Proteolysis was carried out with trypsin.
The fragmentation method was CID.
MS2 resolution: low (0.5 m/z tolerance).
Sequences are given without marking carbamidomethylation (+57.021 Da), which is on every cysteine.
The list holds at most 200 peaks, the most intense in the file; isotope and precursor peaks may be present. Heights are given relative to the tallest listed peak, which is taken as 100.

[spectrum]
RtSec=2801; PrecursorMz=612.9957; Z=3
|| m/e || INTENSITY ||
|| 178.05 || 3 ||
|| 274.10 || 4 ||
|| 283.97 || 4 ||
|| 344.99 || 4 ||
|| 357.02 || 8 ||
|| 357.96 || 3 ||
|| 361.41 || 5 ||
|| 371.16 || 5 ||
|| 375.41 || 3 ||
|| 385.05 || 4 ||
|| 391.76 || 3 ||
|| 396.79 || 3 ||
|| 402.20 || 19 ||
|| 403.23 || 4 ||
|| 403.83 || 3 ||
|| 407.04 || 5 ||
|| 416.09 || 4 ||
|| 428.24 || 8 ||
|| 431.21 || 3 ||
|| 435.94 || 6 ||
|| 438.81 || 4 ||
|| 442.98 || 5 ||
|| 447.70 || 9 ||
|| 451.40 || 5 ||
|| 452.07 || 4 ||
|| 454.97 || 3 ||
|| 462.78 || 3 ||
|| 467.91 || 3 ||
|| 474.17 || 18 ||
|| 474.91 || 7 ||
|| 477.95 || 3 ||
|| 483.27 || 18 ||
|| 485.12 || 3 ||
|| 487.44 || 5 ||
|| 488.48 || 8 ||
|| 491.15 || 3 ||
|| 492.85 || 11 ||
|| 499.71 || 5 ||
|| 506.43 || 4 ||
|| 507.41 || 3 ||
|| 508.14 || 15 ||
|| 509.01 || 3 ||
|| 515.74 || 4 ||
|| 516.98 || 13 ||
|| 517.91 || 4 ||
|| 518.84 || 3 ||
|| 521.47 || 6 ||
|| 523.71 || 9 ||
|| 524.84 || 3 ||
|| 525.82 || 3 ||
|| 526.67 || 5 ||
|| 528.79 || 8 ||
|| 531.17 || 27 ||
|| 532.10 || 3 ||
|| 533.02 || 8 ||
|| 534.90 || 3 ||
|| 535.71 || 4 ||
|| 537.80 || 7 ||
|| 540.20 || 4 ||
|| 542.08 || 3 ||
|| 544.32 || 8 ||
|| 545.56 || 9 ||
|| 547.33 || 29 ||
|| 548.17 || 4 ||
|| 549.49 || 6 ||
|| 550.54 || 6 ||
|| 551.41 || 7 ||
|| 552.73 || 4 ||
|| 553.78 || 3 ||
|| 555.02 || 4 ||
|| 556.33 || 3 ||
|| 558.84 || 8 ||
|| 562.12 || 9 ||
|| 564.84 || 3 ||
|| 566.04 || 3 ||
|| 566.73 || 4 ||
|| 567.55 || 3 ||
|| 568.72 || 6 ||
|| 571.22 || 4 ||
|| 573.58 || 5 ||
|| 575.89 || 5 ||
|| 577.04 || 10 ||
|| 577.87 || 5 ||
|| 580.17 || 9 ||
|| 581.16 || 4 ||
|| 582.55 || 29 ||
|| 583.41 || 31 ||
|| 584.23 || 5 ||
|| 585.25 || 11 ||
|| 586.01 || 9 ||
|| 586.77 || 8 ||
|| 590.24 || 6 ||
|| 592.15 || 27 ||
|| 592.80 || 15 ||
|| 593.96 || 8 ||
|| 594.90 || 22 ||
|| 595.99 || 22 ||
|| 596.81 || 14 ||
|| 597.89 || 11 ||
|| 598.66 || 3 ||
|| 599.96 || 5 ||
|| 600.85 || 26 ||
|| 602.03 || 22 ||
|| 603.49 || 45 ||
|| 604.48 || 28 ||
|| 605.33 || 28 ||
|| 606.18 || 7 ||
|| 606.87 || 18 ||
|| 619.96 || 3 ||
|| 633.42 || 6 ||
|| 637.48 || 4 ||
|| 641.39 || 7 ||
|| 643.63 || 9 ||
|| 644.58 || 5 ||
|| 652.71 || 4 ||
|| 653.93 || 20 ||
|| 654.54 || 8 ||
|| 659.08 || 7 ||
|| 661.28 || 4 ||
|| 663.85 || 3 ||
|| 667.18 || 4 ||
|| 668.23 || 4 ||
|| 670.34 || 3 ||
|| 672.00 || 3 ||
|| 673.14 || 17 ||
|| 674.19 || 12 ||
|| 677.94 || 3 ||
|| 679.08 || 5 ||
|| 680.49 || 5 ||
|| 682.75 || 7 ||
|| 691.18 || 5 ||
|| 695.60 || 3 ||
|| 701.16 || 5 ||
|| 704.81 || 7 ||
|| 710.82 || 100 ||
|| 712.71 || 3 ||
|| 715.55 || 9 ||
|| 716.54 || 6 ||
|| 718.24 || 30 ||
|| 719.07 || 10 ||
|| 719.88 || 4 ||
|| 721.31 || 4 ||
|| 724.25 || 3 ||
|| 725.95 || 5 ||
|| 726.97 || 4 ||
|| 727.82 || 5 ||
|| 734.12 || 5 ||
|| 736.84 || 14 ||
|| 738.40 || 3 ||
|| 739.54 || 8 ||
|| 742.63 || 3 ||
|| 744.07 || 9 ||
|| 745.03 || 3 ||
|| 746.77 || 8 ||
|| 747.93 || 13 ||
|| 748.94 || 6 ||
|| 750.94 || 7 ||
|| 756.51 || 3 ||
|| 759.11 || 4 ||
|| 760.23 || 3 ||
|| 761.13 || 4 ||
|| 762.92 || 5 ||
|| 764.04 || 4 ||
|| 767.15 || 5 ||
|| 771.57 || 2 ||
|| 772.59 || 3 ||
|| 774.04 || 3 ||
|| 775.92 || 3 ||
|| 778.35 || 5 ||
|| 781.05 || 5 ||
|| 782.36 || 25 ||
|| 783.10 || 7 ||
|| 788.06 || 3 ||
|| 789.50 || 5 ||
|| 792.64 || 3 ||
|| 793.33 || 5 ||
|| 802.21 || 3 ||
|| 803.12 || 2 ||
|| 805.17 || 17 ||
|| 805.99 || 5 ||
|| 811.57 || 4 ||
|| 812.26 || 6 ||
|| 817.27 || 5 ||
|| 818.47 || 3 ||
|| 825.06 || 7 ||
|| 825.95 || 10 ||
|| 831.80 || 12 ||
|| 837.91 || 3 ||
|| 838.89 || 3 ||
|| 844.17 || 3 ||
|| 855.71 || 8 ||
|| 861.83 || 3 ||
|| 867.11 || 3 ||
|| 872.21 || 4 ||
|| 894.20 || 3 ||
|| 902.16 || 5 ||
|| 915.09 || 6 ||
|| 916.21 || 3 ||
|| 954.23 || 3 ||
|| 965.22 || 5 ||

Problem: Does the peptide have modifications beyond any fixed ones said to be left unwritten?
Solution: Yes. To be listed: oxidation on M7.

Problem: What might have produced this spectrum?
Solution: IAHLQAM(ox)LAQAAAEGAVR, 98%

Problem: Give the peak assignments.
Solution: 274.10 [y2] | 402.20 [y4] | 531.17 [y5] | 673.14 [y7] | 744.07 [y8] | 447.70 [b8++] | 483.27 [b9++] | 547.33 [b10++] | 582.55 [b11++] | 653.93 [b13++] | 718.24 [b14++] | 746.77 [b15++] | 782.36 [b16++] | 831.80 [b17++] | 403.23 [y4 isotope] | 532.10 [y5 isotope] | 745.03 [y8 isotope]

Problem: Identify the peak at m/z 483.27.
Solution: m/z 483.27, ion b9++, the first 9 residues (IAHLQAMLA), charge 2+.